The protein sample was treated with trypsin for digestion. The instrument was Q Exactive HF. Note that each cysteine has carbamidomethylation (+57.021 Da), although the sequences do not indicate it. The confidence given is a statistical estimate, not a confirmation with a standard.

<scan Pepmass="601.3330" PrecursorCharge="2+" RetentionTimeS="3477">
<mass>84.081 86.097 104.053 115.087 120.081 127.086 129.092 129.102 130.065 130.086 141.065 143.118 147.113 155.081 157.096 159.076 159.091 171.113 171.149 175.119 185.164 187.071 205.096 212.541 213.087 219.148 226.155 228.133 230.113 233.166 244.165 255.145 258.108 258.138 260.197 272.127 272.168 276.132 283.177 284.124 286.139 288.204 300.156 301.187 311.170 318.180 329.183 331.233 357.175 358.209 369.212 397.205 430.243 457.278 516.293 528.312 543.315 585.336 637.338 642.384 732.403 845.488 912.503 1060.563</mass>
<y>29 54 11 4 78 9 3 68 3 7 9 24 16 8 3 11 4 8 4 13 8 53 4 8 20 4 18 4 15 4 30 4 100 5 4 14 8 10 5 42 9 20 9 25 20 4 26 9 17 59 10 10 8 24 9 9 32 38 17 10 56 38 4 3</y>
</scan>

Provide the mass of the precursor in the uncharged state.
It comes to 1200.651 Da, via (m/z − 1.00728) × 2.

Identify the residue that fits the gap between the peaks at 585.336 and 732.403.
The peaks are 147.067 apart, matching phenylalanine (F) with residue mass 147.068.

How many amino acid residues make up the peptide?
Residues: 13.

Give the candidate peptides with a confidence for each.
ADAVIFGAVGGPK
Conf.: confident
Other possibilities: nothing close

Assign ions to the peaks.
K-NH3 immonium 84.081, L/I immonium 86.097, F immonium 120.081, int GP-CO 127.086, y1-H2O 129.102, y1-NH3 130.086, int AV-CO 143.118, y1 147.113, int GP 155.081, int VG 157.096, a2 159.076, int AV 171.113, b2 187.071, int FG 205.096, y2-H2O 226.155, int GAV 228.133, a3 230.113, y2 244.165, b3 258.108, int FGA 276.132, y3-H2O 283.177, int DAV 286.139, y3 301.187, int VGGP 311.170, int IFG 318.180, a4 329.183, b4 357.175, y4 358.209, y5 457.278, y6 528.312, y7 585.336, y8 732.403, y9 845.488

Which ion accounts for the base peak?
What appears at m/z 258.108 is b3, namely the first 3 residues (ADA), charge 1+.

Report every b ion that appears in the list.
b2, b3 and b4.

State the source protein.
3-isopropylmalate dehydrogenase (leuB, A0A1I7NSU4, Hyphomicrobium facile), residues 68 to 80.

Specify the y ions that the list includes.
y1, y2, y3, y4, y5, y6, y7, y8 and y9.